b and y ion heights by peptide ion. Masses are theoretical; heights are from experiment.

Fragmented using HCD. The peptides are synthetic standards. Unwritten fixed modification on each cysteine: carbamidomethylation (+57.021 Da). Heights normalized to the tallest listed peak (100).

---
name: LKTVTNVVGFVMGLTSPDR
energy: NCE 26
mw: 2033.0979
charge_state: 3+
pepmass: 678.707
mzs: [175.119, 242.186, 288.143, 344.685, 378.734, 387.199, 438.716, 456.779, 474.231, 488.250, 530.313, 575.278, 579.848, 645.368, 673.879, 688.362, 689.363, 730.421, 745.384, 746.385, 756.461, 780.945, 855.530, 876.424, 912.551, 975.493, 1059.620, 1158.688, 1179.583, 1289.729, 1346.750]
intensities: [6.4, 1.7, 1.7, 1.7, 3.6, 18.7, 14.1, 1.5, 39.5, 3.8, 14.2, 70.8, 7.5, 2.0, 5.5, 22.8, 8.4, 2.0, 100.0, 26.9, 10.8, 6.1, 7.0, 63.1, 11.1, 8.1, 27.4, 22.2, 11.0, 2.0, 3.8]
assignment: ["y1", "b2", "y5^2", "y6^2", "b7^2", "y3", "y8^2", "b9^2", "y4", "y9^2", "b10^2", "y5", "b11^2", "b12^2", "b13^2", "y6", "y13^2", "b14^2", "y7", "y14^2", "b7", "b15^2", "b8", "y8", "b9", "y9", "b10", "b11", "y11", "b12", "b13"]

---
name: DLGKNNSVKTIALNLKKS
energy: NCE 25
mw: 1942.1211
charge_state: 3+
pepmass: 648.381
mzs: [106.050, 229.118, 234.145, 362.240, 494.314, 529.285, 558.361, 585.828, 589.367, 677.888, 702.451, 729.353, 734.910, 765.454, 773.488, 791.452, 828.421, 855.499, 858.012, 886.572, 987.620]
intensities: [63.7, 69.6, 100.0, 16.2, 26.1, 42.9, 31.4, 36.5, 15.7, 15.1, 28.3, 24.5, 24.8, 33.2, 53.1, 34.3, 57.8, 87.1, 85.4, 22.8, 23.2]
assignment: ["y1", "b2", "y2", "y3", "y9^2", "b10^2", "y10^2", "b11^2", "y5", "b13^2", "y6", "b7", "b14^2", "y14^2", "y7", "b15^2", "b8", "b16^2", "y16^2", "y8", "y9"]

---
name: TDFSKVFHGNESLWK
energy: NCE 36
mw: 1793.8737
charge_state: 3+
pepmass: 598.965
mzs: [147.113, 217.082, 333.192, 485.741, 533.308, 559.275, 567.272, 608.809, 672.857, 678.346, 716.373, 776.394, 833.415, 970.474, 1117.542, 1216.611]
intensities: [71.1, 100.0, 72.3, 23.2, 11.7, 10.1, 11.7, 9.6, 9.1, 8.2, 29.5, 10.3, 80.5, 37.0, 54.2, 10.7]
assignment: ["y1", "b2", "y2", "y8^2", "y4", "y9^2", "b10^2", "y10^2", "y11^2", "b6", "y12^2", "y6", "y7", "y8", "y9", "y10"]

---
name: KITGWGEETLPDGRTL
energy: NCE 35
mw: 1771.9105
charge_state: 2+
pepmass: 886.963
mzs: [233.150, 242.186, 343.234, 389.251, 400.255, 446.272, 561.299, 586.335, 643.356, 658.352, 770.891, 771.436, 1001.526, 1115.573, 1130.569, 1187.590, 1327.653, 1373.670, 1430.691, 1531.739]
intensities: [4.6, 8.5, 7.0, 2.7, 5.8, 100.0, 5.0, 6.9, 2.5, 60.0, 1.5, 15.5, 16.5, 3.6, 7.2, 35.8, 1.2, 4.1, 7.7, 6.5]
assignment: ["y2", "b2", "b3", "y3", "b4", "y4", "y5", "b5", "b6", "y6", "b14^2", "y7", "y9", "b10", "y10", "y11", "b12", "y12", "y13", "y14"]

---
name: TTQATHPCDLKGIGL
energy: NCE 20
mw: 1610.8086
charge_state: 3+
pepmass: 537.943
mzs: [132.102, 189.123, 203.103, 331.161, 359.229, 402.198, 486.763, 503.246, 555.292, 600.408, 605.816, 640.305, 641.335, 705.364, 712.354, 740.864, 755.888, 972.518]
intensities: [0.4, 0.9, 32.4, 1.3, 0.5, 1.7, 12.1, 0.4, 2.1, 0.6, 7.5, 1.8, 30.5, 100.0, 3.0, 0.5, 10.7, 2.6]
assignment: ["y1", "y2", "b2", "b3", "y4", "b4", "y9^2", "b5", "y10^2", "y6", "y11^2", "b6", "y12^2", "y13^2", "b13^2", "b14^2", "y14^2", "y9"]

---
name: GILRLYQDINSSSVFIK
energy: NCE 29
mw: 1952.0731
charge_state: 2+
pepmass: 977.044
mzs: [147.113, 171.113, 260.197, 284.197, 407.265, 440.298, 480.269, 506.334, 536.811, 553.382, 593.366, 593.833, 637.349, 680.398, 680.865, 716.445, 724.381, 767.430, 773.915, 844.504, 847.449, 881.473, 903.991, 959.531, 994.557, 1072.615, 1109.584, 1186.658, 1237.642, 1273.690, 1360.722, 1400.706, 1447.754, 1513.790, 1546.822, 1693.891, 1806.975]
intensities: [59.0, 4.0, 68.3, 3.2, 91.7, 11.0, 4.6, 16.4, 13.6, 9.9, 14.3, 28.0, 56.6, 7.7, 9.8, 16.4, 12.5, 10.8, 11.7, 31.0, 22.5, 15.4, 9.6, 100.0, 37.0, 58.7, 8.9, 29.2, 6.1, 12.4, 16.5, 9.9, 34.1, 6.0, 78.3, 71.7, 27.7]
assignment: ["y1", "b2", "y2", "b3", "y3", "b4", "b8^2", "y4", "b9^2", "b5", "y5", "b10^2", "b11^2", "y6", "b12^2", "b6", "b13^2", "y7", "b14^2", "b7", "b15^2", "y8", "b16^2", "b8", "y9", "b9", "y10", "b10", "y11", "b11", "b12", "y12", "b13", "y13", "b14", "b15", "b16"]

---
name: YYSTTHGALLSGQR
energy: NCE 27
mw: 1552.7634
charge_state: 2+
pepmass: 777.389
mzs: [175.119, 327.134, 360.199, 414.166, 447.231, 469.762, 515.214, 520.286, 560.315, 570.810, 614.326, 616.261, 673.399, 695.857, 744.436, 753.320, 801.458, 810.342, 881.379, 938.517, 994.463, 1039.564, 1107.547, 1140.612, 1194.579, 1227.644, 1379.659]
intensities: [6.6, 20.0, 9.0, 5.7, 19.3, 34.1, 2.0, 16.1, 19.0, 24.7, 100.0, 2.8, 20.7, 38.7, 18.5, 20.9, 98.0, 6.6, 11.6, 75.6, 13.9, 30.0, 11.7, 12.3, 5.1, 32.1, 4.0]
assignment: ["y1", "b2", "y3", "b3", "y4", "y9^2", "b4", "y10^2", "y5", "y11^2", "y12^2", "b5", "y6", "y13^2", "y7", "b6", "y8", "b7", "b8", "y9", "b9", "y10", "b10", "y11", "b11", "y12", "b13"]